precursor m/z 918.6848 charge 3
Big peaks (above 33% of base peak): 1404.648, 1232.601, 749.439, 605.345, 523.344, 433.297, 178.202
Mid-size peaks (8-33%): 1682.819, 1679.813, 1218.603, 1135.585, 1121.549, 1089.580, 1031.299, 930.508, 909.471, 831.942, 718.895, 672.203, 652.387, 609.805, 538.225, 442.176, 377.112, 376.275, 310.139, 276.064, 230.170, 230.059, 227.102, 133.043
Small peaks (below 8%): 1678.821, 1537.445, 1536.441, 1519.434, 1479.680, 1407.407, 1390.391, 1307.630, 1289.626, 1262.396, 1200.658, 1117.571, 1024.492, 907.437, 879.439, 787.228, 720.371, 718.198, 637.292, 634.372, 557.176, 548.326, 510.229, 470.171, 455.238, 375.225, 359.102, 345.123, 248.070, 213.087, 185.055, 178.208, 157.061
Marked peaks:
- y1, 376.275
- y2, 523.344
- y3, 652.387
- y4, 749.439
- y4^2, 375.225
- y5, 909.471
- y5^2, 455.238
- y6, 1024.492
- y7, 1121.549
- y8, 1218.603
- y8^2, 609.805
- b2, 276.064
- b3, 377.112
- b12, 1407.407
- b13, 1536.441
- y3-18, 634.372
- b3-18, 359.102
- b6-18, 718.198
- a1, 133.043
- a2, 248.070
- int(PPD), 310.139
- int(PPDC[+57.0215]), 470.171
- intact tag, 230.170
- b13+i, 1537.445
Rank 1: C[+57.0215]DTEDDC[+57.0215]GDHSDEPPDC[+57.0215]PEFK[+229.1629]
Estimated confidence: 99%
Modifications: carbamidomethylation on C1, carbamidomethylation on C7, carbamidomethylation on C17 and a TMT 6/10/11-plex tag on K21; Mass error: -1.5 ppm; Backbone bonds with an ion: 11 of 20; Source protein: Prolow-density lipoprotein receptor-related protein 1 (Lrp1, Q91ZX7); Precursor neutral mass: 2753.033 Da

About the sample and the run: Sample from Mus musculus. Sample details: run type: fraction series; material: liver; genotype: Hlcs floxed; time: 24 h fasted; tmt mix: eGFP-injected control and iCre-injected Hlcs liver knockout; fraction: 20. The sample was digested using trypsin. The peptide ions were fragmented by HCD; the mass spectrometer was Orbitrap Fusion Lumos.